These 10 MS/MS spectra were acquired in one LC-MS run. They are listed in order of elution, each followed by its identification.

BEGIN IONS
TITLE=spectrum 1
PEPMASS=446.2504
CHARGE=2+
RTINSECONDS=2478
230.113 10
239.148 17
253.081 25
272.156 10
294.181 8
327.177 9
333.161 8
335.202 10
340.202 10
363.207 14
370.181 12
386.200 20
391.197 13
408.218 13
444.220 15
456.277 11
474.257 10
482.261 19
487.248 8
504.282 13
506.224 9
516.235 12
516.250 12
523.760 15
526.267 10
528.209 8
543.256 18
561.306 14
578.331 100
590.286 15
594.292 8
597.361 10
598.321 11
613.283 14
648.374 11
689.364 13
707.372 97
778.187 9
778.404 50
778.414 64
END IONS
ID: LAEGLNFK, probability 0.99
PTMs: none | Theoretical neutral mass: 890.4862 Da | Observed mass: 890.486 Da
Peaks accounted for: y5 (578.33), y6 (707.37), y7 (778.41), y5-NH3 (561.31), y3-NH3 (391.20), y4-NH3 (504.28), y6-H2O (689.36), b6 (598.32), y2 (294.18)

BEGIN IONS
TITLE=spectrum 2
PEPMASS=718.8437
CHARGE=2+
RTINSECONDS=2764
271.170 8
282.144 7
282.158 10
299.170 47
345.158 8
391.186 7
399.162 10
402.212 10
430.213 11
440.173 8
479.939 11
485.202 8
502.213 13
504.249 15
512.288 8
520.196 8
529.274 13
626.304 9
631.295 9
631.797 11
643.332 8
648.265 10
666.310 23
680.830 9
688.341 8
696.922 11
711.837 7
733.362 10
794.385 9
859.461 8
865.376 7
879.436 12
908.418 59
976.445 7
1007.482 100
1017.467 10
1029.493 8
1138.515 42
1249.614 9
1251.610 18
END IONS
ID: NALMVNQFQDEK, probability 0.99
PTMs: none | Theoretical neutral mass: 1435.6766 Da | Observed mass: 1435.673 Da
Peaks accounted for: y8 (1007.48), y7 (908.42), b3 (299.17), y9 (1138.52), y5 (666.31), y10 (1251.61), y8²⁺ (504.25), b5 (529.27), y4-NH3 (502.21), b4 (430.21), y10²⁺ (626.30), b9-NH3 (1029.49), int MVN (345.16), b6 (643.33), b3-NH3 (282.14), y3 (391.19)

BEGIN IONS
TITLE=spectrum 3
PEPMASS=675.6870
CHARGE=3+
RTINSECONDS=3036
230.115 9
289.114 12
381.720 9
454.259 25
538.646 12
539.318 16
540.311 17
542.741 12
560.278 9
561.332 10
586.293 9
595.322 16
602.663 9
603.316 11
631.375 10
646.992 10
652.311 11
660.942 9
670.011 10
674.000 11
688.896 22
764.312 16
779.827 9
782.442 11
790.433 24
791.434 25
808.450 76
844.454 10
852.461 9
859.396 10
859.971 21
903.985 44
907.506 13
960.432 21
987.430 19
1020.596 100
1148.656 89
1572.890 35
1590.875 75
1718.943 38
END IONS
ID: RSNHVTIVLGAINNTQSNS, probability 0.90
PTMs: none | Theoretical neutral mass: 2024.0399 Da | Observed mass: 2024.039 Da
Peaks accounted for: b9 (1020.60), b11 (1148.66), b7 (808.45), b15 (1590.88), b16 (1718.94), b15-H2O (1572.89), b8²⁺ (454.26), b7-H2O (790.43), b16²⁺ (859.97), b10²⁺ (539.32), y7 (764.31), b8 (907.51), y3-H2O (289.11), y8-H2O (859.40), parent-NH3³⁺ (670.01), b12²⁺ (631.38), int TQ (230.12)

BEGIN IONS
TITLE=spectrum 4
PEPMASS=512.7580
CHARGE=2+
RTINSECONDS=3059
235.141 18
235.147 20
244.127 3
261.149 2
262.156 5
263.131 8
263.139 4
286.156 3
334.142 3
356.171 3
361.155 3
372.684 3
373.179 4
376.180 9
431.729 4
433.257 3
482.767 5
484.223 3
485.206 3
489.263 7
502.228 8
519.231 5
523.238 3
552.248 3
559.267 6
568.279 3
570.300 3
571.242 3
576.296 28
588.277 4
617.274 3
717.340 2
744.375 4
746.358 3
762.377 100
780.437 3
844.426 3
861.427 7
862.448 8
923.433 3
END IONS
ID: YVWSLDNK, probability 0.99
PTMs: none | Theoretical neutral mass: 1023.5025 Da | Observed mass: 1023.501 Da
Peaks accounted for: y6 (762.38), y5 (576.30), a2 (235.14), y3 (376.18), int WSLD (502.23), y4 (489.26), y5-NH3 (559.27), y6-H2O (744.38), y6-NH3²⁺ (373.18), b2 (263.14), b6-H2O (746.36), y2-NH3 (244.13), y7-NH3 (844.43), y6-H2O²⁺ (372.68), int VW (286.16)

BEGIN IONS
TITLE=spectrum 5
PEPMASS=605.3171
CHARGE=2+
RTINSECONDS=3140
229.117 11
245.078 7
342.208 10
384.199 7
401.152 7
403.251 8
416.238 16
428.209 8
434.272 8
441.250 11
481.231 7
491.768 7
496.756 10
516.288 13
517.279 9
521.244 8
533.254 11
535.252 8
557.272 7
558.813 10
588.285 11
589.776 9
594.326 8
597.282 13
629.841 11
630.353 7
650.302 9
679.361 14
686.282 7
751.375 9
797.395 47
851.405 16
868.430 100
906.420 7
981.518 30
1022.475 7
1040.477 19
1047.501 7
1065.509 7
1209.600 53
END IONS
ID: EVIANNQFFK, probability 0.90
PTMs: none | Theoretical neutral mass: 1208.6190 Da | Observed mass: 1208.620 Da
Peaks accounted for: y7 (868.43), y6 (797.40), y8 (981.52), y7-NH3 (851.41), b2 (229.12), y3 (441.25), b3 (342.21), b7-H2O (751.38)

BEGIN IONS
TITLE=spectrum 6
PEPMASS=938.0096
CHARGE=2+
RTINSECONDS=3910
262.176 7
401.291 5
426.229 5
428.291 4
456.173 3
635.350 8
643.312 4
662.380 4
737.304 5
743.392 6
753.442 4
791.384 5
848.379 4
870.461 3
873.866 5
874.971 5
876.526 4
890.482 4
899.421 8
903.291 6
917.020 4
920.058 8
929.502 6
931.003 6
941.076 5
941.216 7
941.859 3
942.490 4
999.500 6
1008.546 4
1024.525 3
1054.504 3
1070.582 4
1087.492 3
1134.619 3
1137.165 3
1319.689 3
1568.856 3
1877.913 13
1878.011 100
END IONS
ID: KVSIEANQETLSSILSR, probability 0.90
PTMs: none | Theoretical neutral mass: 1874.0109 Da | Observed mass: 1874.005 Da
Peaks accounted for: parent-NH3²⁺ (929.50), b9 (999.50), y6 (662.38), y8 (876.53), b4 (428.29), b8 (870.46)

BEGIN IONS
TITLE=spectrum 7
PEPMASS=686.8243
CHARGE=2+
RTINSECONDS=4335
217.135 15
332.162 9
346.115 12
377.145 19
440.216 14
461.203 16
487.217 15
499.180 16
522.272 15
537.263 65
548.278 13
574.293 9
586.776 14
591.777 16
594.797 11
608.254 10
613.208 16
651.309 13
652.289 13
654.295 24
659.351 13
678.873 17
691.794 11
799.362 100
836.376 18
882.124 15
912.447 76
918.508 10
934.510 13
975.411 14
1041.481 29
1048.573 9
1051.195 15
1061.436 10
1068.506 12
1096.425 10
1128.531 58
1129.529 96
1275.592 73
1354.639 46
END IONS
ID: PFSELFDNEFK, probability 0.99
PTMs: none | Theoretical neutral mass: 1371.6347 Da | Observed mass: 1371.634 Da
Peaks accounted for: y6 (799.36), y7 (912.45), y10 (1275.59), y4 (537.26), y9 (1128.53), y8 (1041.48), int FDN (377.15), b7 (836.38), b4 (461.20), a2 (217.14), y5 (652.29), b9-H2O (1061.44), b3 (332.16), b5 (574.29)

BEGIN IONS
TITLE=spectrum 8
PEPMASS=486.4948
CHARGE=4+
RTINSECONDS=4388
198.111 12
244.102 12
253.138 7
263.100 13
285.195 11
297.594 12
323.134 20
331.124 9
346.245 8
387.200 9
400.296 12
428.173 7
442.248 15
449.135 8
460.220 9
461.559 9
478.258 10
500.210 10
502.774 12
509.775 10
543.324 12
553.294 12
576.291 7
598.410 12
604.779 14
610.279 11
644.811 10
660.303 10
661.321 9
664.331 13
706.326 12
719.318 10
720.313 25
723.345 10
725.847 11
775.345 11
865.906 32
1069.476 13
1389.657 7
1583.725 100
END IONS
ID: VLFDFLREEMSDDKAK, probability 0.90
PTMs: none | Theoretical neutral mass: 1941.9506 Da | Observed mass: 1941.950 Da
Peaks accounted for: y13 (1583.73), y14²⁺ (865.91), y10²⁺ (604.78), y12-H2O²⁺ (725.85), y11²⁺ (661.32), int MSDD (449.14), y3 (346.25), y5 (576.29)

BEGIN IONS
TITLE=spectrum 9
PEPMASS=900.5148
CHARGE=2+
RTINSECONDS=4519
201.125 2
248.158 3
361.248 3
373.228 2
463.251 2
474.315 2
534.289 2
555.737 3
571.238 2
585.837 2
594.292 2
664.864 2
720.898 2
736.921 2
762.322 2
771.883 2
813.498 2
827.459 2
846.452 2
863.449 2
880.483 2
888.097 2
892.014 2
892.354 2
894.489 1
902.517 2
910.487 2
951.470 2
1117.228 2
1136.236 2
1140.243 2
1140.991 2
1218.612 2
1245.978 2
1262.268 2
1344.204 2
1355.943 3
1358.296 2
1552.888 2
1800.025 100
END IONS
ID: DLVYRPGVSPLELITK, probability 0.90
PTMs: none | Theoretical neutral mass: 1799.0193 Da | Observed mass: 1799.015 Da
Peaks accounted for: parent (1800.03), y2 (248.16), y3 (361.25), y13²⁺ (736.92), a2 (201.13), y7 (813.50), b14 (1552.89), b10-NH3²⁺ (534.29), parent-NH3²⁺ (892.01), b15²⁺ (827.46)

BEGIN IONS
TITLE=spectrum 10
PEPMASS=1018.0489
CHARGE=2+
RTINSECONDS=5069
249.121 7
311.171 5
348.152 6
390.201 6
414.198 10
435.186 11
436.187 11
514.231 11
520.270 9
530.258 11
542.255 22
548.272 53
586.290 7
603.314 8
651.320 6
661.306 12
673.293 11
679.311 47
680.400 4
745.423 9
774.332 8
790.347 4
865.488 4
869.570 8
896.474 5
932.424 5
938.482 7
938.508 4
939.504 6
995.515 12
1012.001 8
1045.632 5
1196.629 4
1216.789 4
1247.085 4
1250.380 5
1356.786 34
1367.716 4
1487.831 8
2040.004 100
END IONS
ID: SAFEIMPFENNLVVLALK, probability 0.90
PTMs: none | Theoretical neutral mass: 2034.0860 Da | Observed mass: 2034.083 Da
Peaks accounted for: b5 (548.27), b6 (679.31), y12 (1356.79), b6-H2O (661.31), b5-H2O (530.26), b4 (435.19), y8 (869.57), y13 (1487.83), int FEI (390.20), a6 (651.32), int AFE (348.15), y15²⁺ (865.49)

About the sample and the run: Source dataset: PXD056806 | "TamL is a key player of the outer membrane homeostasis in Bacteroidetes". Sample species: Flavobacterium johnsoniae. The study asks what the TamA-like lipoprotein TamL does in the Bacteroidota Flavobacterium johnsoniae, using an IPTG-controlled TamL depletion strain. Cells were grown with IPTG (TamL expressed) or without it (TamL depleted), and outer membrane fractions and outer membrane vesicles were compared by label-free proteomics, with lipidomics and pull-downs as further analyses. Sample conditions: medium: CYE medium. Digestion was done with trypsin. Mass spectrometer: timsTOF Pro.